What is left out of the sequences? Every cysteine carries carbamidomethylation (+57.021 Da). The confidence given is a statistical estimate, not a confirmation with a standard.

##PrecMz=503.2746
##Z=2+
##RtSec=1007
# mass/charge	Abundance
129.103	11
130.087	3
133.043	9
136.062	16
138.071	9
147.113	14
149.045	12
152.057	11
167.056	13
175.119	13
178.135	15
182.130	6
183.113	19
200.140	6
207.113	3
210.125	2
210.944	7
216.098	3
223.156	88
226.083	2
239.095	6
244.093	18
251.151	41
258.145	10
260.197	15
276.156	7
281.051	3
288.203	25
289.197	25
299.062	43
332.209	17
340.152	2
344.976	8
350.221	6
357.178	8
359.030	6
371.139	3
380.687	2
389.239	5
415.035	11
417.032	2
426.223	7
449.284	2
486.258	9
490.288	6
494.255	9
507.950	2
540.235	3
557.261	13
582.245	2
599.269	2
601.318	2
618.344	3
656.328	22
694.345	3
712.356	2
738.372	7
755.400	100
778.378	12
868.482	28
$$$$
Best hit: HIVVMGHGR
Confidence: near certain, 99%
Precursor mass error: +0.8 ppm; Explained intensity: 46%; Cleavages seen: 6 of 8; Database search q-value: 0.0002; Protein: Carbonic anhydrase (BAB1_1837, Q2YLK1); Residues: 99-107; Taxon: Brucella abortus; Stretches of unproven order: G6-G8
Annotation:
755.400	y7
223.156	a2
251.151	b2
868.482	y8
656.328	y6
332.209	b3-H2O
175.119	y1
557.261	y5
426.223	y4
738.372	y7-NH3
350.221	b3
540.235	y5-NH3
449.284	b4

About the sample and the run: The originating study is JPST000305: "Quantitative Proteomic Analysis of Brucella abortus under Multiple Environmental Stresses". The biological source of the sample is Brucella abortus. Protein digestion was performed with trypsin. Instrument for these spectra: Q Exactive.